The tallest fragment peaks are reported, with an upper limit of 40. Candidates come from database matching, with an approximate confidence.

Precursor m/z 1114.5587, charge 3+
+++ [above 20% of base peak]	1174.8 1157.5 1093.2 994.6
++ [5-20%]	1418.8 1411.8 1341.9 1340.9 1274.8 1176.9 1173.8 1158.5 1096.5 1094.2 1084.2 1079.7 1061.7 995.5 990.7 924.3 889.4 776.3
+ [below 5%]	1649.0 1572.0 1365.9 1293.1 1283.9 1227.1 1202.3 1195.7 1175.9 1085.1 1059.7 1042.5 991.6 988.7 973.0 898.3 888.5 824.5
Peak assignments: 776.3 -> y(6), 889.4 -> y(7), 990.7 -> y(8), 1061.7 -> y(9), 1418.8 -> y(12), 1649.0 -> y(14), 1093.2 -> y(19)++, 824.5 -> b(9), 994.6 -> b(11), 1157.5 -> b(12), 1176.9 -> b(23)++, 1227.1 -> b(24)++, 1283.9 -> b(25)++, 1084.2 -> y(19)-H2O++, 1174.8 -> y(10) or y(20)++, 991.6 -> y(8) isotope, 995.5 -> b(11) isotope, 1158.5 -> b(12) isotope
Peptide: AGVHSGDSIAVYPPQTLTEDELATLEDYTIK[Label:13C(6)15N(2)]
Estimated probability: 0.45
Next best: AGVHSGDSIAVYPPQTLTEDEIATLEDYTIK[Label:13C(6)15N(2)] (prob. 0.45)
Observed mass: 3340.654 Da

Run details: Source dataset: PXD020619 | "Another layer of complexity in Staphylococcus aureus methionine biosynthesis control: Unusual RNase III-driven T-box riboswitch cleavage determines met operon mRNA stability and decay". Organism(s): Staphylococcus aureus subsp. aureus str. Newman. Protease: trypsin. The spectra were recorded with CID fragmentation. Fragment tolerance: 0.5 m/z.